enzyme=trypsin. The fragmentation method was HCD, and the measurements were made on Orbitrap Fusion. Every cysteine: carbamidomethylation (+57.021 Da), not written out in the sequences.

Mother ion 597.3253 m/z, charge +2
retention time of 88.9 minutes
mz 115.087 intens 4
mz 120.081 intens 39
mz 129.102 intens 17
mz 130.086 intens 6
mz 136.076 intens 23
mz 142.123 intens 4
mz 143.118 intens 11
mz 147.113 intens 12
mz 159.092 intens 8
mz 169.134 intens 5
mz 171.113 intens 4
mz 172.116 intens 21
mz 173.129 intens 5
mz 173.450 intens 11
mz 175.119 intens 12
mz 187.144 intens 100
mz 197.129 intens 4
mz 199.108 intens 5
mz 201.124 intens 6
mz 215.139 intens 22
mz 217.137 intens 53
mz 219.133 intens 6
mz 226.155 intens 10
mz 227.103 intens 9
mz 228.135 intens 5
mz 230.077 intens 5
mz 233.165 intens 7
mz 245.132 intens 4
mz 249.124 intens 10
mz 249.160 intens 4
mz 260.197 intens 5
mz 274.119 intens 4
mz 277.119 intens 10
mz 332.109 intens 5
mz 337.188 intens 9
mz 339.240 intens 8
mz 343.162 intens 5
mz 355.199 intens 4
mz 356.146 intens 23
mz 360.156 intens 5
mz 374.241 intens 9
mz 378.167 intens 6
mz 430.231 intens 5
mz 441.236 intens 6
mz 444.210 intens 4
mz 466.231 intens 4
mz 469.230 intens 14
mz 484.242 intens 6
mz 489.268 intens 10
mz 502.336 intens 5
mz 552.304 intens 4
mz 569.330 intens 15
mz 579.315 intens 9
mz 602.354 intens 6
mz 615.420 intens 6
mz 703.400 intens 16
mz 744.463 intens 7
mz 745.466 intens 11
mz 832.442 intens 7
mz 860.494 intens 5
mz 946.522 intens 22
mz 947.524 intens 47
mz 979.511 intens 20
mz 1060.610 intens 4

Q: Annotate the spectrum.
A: 147.113 = y1; 260.197 = y2; 374.241 = y3; 489.268 = y4; 602.354 = y5; 703.400 = y6; 832.442 = y7; 979.511 = y8; 215.139 = b2; 129.102 = y1-H2O; 130.086 = y1-NH3; 197.129 = b2-H2O; 187.144 = a2; 343.162 = IDN internal; 360.156 = FET-H2O internal; 378.167 = FET internal; 444.210 = TIDN internal; 120.081 = immonium F

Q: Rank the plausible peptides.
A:
1. TIFETIDNIK	very strong, 99%
Another precursor seems to contribute: MISDEITILR, charge 2, m/z 595.83; its peaks: 175.119 = y1; 245.132 = b2; 502.336 = y4; 615.420 = y5; 744.463 = y6; 946.522 = y8